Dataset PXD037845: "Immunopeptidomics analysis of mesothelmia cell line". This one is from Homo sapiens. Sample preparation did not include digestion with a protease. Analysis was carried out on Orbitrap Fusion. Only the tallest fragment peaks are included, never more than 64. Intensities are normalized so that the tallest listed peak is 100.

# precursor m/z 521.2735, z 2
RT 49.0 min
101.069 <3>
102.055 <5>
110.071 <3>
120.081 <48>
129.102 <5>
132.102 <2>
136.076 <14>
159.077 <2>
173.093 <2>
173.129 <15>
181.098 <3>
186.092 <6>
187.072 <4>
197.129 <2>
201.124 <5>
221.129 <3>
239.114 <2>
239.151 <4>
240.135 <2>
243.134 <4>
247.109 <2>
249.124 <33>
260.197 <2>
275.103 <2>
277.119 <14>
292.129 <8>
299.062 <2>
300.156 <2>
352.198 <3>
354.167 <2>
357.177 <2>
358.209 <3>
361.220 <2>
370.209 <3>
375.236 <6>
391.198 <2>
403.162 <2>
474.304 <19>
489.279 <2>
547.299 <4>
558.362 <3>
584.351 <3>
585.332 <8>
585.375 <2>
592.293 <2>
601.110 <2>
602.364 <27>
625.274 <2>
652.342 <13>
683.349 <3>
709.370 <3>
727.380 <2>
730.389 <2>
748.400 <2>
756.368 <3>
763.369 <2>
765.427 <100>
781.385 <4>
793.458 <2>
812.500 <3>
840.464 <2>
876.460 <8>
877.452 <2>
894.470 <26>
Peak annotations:
ion	m/z
y1	132.102
y3	375.236
y4	474.304
y5	602.364
y6	765.427
y7	894.470
b2	277.119
y2-18	201.124
y3-17	358.209
y5-18	584.351
y5-17	585.332
y6-17	748.400
y7-18	876.460
y7-17	877.452
a2	249.124
internal YQ	292.129
internal YQV	391.198
internal YQVR	547.299
imm E	102.055
imm F	120.081
imm Y	136.076
Proposed sequence: FEYQVRSI (prob. 0.99)
Mass error: +3.2 ppm | Explained intensity: 72% | Taxon: Homo sapiens | Order not fixed by the main ion series: R6-S7